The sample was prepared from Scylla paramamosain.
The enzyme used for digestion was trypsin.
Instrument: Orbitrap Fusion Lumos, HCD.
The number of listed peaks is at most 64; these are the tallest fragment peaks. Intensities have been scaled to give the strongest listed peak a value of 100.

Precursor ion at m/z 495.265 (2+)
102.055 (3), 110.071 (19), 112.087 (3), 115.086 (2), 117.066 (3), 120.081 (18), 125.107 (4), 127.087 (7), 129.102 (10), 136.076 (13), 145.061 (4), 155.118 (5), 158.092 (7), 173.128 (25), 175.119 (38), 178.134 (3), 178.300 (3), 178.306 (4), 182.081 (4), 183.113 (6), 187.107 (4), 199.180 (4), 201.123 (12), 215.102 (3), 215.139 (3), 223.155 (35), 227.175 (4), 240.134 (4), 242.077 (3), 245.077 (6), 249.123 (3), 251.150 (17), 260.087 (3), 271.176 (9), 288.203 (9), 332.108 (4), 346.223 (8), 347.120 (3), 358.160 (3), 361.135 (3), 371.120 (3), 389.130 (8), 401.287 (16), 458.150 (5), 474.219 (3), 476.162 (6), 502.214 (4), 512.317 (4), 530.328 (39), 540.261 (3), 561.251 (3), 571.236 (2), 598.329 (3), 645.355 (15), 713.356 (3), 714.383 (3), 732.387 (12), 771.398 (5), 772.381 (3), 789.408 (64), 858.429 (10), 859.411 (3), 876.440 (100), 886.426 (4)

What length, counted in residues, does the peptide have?
Its length is 9 residues.

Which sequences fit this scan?
LSGSDEILR
Conf.: confident
Could also be: n/a

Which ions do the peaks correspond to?
m/z 102.055: imm E
m/z 112.087: imm R-NH3
m/z 117.066: int. SG-CO
m/z 145.061: int. SG
m/z 158.092: y1-NH3
m/z 173.128: a2
m/z 175.119: y1
m/z 183.113: b2-H2O
m/z 199.180: int. IL-CO
m/z 201.123: b2
m/z 227.175: int. IL
m/z 240.134: b3-H2O
m/z 242.077: int. GSD-H2O
m/z 245.077: int. DE
m/z 260.087: int. GSD
m/z 271.176: y2-NH3
m/z 288.203: y2
m/z 332.108: int. SDE
m/z 347.120: int. SGSD
m/z 358.160: int. DEI
m/z 389.130: int. GSDE
m/z 401.287: y3
m/z 512.317: y4-H2O
m/z 530.328: y4
m/z 571.236: b6-H2O
m/z 645.355: y5
m/z 714.383: y6-H2O
m/z 732.387: y6
m/z 771.398: y7-H2O
m/z 772.381: y7-NH3
m/z 789.408: y7
m/z 858.429: y8-H2O
m/z 859.411: y8-NH3
m/z 876.440: y8

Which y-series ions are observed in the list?
y1, y2, y3, y4, y5, y6, y7 and y8.

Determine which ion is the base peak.
m/z: 876.440 | Ion: y8 | Description: the last 8 residues (SGSDEILR), charge 1+